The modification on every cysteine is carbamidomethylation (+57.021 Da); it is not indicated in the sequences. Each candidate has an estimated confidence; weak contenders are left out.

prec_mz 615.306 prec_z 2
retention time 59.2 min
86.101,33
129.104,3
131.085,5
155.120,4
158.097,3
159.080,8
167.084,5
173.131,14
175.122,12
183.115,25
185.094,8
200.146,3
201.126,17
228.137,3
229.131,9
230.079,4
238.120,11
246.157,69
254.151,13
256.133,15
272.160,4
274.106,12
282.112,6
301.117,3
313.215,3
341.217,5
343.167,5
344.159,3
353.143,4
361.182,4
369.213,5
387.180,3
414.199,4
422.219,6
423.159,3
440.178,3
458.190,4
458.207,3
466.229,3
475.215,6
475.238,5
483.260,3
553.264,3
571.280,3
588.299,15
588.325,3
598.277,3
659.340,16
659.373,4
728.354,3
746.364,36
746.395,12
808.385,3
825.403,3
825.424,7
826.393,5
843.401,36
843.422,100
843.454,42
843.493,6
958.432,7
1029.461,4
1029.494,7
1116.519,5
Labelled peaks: 175.12: y1 +R; 246.16: y2 +A; 361.18: y3 +D; 588.30: y5 +IN; 659.34: y6 +A; 843.42: y8 +PS; 422.22: y8 2+; 1029.49: y10 +AD; 1116.52: y11 +S; 201.13: b2 +LS; 272.16: b3 +A; 387.18: b4 +D; 571.28: b6 +PS; 229.13: y2-NH3; 343.17: y3-H2O; 344.16: y3-NH3; 458.21: y4-NH3; 825.42: y8-H2O; 826.39: y8-NH3; 183.12: b2-H2O; 254.15: b3-H2O; 466.23: b5-H2O; 553.26: b6-H2O; 173.13: a2; 230.08: ND internal; 369.21: PSAI internal; 414.20: AIND internal; 598.28: PSAIND internal
Interpretation: LSADPSAINDAR
Match probability: 99%
Elemental formula: C50H84N16O20; Calculated mass: 1228.6048 Da; Share of listed intensity explained: 54%; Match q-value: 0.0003; Precursor neutral mass: 1228.597 Da

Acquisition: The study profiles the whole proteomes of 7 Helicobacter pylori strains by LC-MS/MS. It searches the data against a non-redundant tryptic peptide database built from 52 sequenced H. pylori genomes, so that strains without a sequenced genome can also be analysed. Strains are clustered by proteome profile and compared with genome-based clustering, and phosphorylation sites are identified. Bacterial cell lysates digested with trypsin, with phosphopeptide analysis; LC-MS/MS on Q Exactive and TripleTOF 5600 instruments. Recorded for this sample: organism: Helicobacter pylori. Protein cleavage by trypsin.